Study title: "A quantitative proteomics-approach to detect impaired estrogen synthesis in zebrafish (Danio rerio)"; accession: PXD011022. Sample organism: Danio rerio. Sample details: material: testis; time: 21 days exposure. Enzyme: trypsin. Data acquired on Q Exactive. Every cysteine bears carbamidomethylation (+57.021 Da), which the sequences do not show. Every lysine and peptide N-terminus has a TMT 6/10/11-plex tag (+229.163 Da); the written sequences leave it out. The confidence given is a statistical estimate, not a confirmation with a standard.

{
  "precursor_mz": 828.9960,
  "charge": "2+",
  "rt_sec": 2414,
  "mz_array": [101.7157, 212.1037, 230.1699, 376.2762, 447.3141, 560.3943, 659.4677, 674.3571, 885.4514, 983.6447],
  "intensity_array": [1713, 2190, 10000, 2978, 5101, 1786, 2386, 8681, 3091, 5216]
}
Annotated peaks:
- 376.2762: y1
- 447.3141: y2
- 560.3943: y3
- 659.4677: y4
- 983.6447: y7
- 674.3571: b4
- 885.4514: b6
- 212.1037: int PN
- 230.1699: whole tag
Proposed sequence: LSEDPNIVIAK
Estimated confidence: 0.99
Modifications: only the fixed ones
Molecular formula: C69[13C]8H131N15[15N]2O22
Monoisotopic mass: 1655.9864 Da
Mass error: -5.4 ppm
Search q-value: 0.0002
Protein match: Protein disulfide-isomerase (pdia3, A0A8M1NXI0)
Location: 413-423
Protein's organism: Danio rerio
Order not fixed by the main ion series: L1-D4, P5-N6